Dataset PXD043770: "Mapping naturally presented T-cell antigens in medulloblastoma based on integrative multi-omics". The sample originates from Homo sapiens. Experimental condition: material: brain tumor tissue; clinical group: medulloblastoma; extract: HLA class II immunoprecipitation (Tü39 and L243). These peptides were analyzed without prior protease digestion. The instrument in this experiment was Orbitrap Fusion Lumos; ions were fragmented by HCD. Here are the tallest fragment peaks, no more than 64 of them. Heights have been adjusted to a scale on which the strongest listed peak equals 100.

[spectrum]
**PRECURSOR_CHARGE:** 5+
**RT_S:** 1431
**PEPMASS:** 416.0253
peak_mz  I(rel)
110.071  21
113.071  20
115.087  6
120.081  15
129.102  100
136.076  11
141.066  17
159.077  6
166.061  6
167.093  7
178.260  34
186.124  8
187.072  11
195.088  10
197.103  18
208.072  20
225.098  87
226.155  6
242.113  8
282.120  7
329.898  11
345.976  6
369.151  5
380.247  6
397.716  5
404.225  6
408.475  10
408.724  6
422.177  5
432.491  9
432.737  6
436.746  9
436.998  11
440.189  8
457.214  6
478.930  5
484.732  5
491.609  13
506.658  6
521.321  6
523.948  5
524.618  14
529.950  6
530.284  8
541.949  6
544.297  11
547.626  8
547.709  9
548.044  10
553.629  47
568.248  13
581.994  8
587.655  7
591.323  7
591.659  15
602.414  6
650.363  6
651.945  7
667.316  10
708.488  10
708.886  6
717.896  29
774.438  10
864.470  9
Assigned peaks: 225.098 (b(2)), 553.629 (b(17)^3), 110.071 (immonium H), 197.103 (a(2)), 568.248 (b(6)), 491.609 (b(15)^3), 187.072 (y(2)-NH3), 667.316 (b(7)), 530.284 (b(16)^3+i), 440.189 (b(5)), 282.120 (b(3)), 591.323 (b(18)^3), 529.950 (b(16)^3), 369.151 (b(4)), 422.177 (b(5)-H2O)
ID: SHGSAQVKGHGKKVADALTNA (confidence 0.99)
Elemental formula: C87H146N30O29
Calculated mass: 2075.0872 Da
Share of listed intensity explained: 32%
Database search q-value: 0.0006
From protein: Hemoglobin subunit alpha (HBA1, P69905)